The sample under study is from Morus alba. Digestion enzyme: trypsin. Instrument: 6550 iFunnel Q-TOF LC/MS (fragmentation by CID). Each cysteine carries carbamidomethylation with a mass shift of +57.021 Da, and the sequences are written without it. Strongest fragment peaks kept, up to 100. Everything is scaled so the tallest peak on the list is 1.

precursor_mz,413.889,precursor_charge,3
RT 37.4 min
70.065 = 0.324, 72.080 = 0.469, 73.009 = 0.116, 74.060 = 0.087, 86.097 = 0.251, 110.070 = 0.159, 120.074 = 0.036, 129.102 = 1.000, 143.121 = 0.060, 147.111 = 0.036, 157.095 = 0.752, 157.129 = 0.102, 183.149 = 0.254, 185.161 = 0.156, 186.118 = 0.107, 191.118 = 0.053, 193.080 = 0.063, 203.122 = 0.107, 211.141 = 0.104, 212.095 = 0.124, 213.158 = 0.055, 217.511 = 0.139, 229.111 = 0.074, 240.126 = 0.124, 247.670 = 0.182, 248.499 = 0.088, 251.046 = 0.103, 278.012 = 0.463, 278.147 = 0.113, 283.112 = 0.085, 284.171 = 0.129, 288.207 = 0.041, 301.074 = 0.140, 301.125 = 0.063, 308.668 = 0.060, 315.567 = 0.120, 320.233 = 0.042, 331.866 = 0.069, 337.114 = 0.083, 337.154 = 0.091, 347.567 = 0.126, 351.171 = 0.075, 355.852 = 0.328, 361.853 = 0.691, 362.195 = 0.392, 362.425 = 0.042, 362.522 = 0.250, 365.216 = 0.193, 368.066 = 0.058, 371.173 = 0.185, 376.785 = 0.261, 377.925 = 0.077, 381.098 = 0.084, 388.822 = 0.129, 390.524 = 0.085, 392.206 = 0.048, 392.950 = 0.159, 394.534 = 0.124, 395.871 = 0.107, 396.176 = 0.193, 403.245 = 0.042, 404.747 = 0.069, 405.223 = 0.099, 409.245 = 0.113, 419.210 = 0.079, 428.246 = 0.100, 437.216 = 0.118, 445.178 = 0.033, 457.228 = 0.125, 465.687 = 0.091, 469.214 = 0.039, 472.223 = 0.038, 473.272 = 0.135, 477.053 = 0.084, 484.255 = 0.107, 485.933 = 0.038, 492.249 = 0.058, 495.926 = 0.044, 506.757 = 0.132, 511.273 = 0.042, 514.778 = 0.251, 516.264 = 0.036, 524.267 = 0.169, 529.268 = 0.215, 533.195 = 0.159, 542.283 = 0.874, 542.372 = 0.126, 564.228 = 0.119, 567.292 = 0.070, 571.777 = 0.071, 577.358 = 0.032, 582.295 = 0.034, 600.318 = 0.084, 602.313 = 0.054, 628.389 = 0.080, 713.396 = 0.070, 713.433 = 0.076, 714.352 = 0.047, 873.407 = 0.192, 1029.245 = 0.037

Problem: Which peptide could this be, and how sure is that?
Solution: GVPICLATGSHK (confidence 0.99)

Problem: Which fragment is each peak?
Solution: 70.065 is Imm-P; 72.080 is Imm-V; 74.060 is y1++; 86.097 is Imm-L/I; 110.070 is Imm-H; 129.102 is a2; 147.111 is y1; 157.095 is b2; 284.171 is y2; 371.173 is int PIC; 437.216 is y8++; 484.255 is int PICL; 529.268 is y5; 542.283 is y10++; 582.295 is y6-H2O; 600.318 is y6; 713.396 is y7; 873.407 is y8

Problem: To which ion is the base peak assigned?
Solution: m/z 129.102 = a2; the first 2 residues (GV), charge 1+, minus CO.